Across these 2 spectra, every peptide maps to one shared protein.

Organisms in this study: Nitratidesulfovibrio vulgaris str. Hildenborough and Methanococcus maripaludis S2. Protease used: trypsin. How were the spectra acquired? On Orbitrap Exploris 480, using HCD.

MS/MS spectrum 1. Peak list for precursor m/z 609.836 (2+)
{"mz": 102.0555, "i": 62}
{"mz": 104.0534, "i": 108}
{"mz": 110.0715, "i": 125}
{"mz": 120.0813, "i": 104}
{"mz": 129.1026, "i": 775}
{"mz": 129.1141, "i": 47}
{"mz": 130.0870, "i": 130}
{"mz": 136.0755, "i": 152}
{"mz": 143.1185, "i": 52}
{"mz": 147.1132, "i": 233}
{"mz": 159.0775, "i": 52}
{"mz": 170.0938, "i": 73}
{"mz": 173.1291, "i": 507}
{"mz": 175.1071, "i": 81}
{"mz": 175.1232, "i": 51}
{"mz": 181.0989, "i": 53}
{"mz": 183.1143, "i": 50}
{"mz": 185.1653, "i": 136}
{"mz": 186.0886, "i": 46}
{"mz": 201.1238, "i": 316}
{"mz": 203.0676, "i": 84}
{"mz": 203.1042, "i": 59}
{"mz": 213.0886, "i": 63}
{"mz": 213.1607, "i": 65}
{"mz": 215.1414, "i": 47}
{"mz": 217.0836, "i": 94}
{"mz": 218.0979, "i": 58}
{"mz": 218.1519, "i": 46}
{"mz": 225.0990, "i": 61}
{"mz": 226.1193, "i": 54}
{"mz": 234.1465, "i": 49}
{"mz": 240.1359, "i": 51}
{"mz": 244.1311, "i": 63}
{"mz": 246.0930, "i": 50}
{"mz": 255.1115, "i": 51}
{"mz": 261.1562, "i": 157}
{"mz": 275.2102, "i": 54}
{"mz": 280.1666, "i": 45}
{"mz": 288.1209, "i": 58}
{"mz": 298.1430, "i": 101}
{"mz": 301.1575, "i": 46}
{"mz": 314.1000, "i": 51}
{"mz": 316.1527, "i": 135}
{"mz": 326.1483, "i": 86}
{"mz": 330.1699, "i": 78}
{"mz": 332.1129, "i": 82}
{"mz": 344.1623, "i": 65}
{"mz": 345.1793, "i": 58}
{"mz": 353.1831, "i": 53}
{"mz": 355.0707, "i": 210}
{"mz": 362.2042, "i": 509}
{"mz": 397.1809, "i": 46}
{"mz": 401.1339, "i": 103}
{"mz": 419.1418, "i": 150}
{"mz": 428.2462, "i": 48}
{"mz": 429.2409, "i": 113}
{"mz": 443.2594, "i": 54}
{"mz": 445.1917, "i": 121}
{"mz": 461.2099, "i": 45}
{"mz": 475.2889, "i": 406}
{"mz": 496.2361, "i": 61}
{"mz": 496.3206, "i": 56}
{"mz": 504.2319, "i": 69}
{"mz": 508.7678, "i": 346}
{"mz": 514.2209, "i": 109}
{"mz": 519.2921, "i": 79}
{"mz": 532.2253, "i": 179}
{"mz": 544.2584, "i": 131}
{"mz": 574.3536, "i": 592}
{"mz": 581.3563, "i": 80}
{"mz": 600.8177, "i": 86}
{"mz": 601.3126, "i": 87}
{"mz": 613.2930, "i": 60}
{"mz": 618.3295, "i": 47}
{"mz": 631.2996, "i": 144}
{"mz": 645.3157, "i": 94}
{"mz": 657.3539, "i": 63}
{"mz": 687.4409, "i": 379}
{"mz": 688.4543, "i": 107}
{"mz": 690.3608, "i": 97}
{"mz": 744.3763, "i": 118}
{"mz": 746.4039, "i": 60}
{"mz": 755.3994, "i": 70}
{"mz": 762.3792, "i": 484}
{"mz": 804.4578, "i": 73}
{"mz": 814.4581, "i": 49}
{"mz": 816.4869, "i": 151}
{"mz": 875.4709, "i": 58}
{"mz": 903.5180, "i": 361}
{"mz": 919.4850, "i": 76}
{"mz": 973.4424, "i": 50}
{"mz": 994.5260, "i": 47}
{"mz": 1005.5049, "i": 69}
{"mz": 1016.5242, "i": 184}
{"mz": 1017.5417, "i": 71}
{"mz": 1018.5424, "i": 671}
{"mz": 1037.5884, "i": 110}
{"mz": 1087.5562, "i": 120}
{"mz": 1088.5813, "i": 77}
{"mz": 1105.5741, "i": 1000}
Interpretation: ISDSEIVITNK 99%
Fragment assignments: y1 (147.1132), y2 (261.1562), y3 (362.2042), y4 (475.2889), y5 (574.3536), y6 (687.4409), y7 (816.4869), y8 (903.5180), y9 (1018.5424), y10 (1105.5741), b2 (201.1238), b3 (316.1527), b5 (532.2253), b6 (645.3157), b7 (744.3763), y1-H2O (129.1026), y1-NH3 (130.0870), y2-NH3 (244.1311), y3-NH3 (345.1793), y8-H2O++ (443.2594), y10-H2O (1087.5562), b2-H2O (183.1143), b3-H2O (298.1430), b5-H2O (514.2209), a2 (173.1291), a5 (504.2319), int IV-CO (185.1653), int SD (203.0676), int IV (213.1607), int IT (215.1414), int SE (217.0836), int SDSE (419.1418), int DSEI (445.1917), E immonium (102.0555)

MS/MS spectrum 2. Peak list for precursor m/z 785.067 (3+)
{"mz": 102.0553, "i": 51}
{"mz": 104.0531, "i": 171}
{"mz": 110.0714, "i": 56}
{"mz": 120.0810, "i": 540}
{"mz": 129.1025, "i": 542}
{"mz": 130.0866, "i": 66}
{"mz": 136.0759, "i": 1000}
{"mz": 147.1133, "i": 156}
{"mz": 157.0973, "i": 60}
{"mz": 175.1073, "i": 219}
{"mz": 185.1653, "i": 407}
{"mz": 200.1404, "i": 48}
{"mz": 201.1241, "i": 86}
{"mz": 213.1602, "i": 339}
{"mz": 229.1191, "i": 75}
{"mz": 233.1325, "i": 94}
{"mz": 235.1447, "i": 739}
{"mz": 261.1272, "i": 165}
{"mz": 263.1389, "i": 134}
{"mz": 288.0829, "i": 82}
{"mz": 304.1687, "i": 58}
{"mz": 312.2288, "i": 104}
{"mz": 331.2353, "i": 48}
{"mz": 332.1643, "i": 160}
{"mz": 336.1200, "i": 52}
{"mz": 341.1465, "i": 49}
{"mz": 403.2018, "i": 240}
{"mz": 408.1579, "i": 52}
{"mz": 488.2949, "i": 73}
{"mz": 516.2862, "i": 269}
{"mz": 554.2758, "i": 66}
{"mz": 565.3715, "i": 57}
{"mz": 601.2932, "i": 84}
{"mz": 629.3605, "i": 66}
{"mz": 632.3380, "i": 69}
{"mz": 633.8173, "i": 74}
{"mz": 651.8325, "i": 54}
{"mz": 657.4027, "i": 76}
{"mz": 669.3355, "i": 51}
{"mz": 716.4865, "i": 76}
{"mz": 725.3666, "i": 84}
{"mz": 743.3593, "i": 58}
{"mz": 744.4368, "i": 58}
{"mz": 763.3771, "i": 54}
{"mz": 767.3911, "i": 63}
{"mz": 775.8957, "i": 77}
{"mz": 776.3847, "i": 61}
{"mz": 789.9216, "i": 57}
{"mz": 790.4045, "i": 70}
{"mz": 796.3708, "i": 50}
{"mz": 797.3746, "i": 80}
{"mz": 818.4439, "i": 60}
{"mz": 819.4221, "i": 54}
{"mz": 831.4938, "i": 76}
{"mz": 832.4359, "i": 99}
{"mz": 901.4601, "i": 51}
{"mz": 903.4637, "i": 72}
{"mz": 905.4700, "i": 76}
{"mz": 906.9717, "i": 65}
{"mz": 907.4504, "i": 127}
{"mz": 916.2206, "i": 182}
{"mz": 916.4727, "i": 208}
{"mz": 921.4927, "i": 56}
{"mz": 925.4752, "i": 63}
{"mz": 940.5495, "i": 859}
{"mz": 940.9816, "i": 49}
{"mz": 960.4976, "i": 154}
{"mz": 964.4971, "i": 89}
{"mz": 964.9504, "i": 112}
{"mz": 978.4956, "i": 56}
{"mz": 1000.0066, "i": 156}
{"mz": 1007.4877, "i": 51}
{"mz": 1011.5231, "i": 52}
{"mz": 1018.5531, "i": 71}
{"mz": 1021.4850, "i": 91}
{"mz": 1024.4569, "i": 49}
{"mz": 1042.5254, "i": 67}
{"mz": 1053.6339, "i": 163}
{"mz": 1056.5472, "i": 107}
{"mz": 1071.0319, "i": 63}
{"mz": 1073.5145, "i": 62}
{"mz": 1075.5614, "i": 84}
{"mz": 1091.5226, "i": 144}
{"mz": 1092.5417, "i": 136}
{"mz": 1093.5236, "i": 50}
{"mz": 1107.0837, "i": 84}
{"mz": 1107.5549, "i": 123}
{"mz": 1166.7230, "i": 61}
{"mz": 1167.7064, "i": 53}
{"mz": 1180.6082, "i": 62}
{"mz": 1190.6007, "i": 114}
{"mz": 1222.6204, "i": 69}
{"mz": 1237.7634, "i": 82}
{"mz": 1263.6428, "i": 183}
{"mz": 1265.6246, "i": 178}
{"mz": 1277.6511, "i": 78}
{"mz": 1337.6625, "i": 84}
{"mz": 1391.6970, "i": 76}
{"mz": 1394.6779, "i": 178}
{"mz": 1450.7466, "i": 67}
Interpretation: IVVLDGYAMNSGDLSWEDLKK 99%
Fragment assignments: y1 (147.1133), y6 (818.4439), y7 (905.4700), y8 (1018.5531), y10 (1190.6007), y11 (1277.6511), y12 (1391.6970), y14++ (797.3746), y17++ (964.9504), y18++ (1021.4850), y19++ (1071.0319), b2 (213.1602), b3 (312.2288), y1-H2O (129.1025), y1-NH3 (130.0866), a2 (185.1653), int DGY (336.1200), E immonium (102.0553), M immonium (104.0531), Y immonium (136.0759)

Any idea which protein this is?
2-hydroxyacid dehydrogenase, D-isomer specific (MMP0870, Q6LYW5, Methanococcus maripaludis).

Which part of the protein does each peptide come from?
IVVLDGYAMNSGDLSWEDLKK (3-23), ISDSEIVITNK (42-52).

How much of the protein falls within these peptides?
The coverage comes to 32 of 318 residues, or 10%.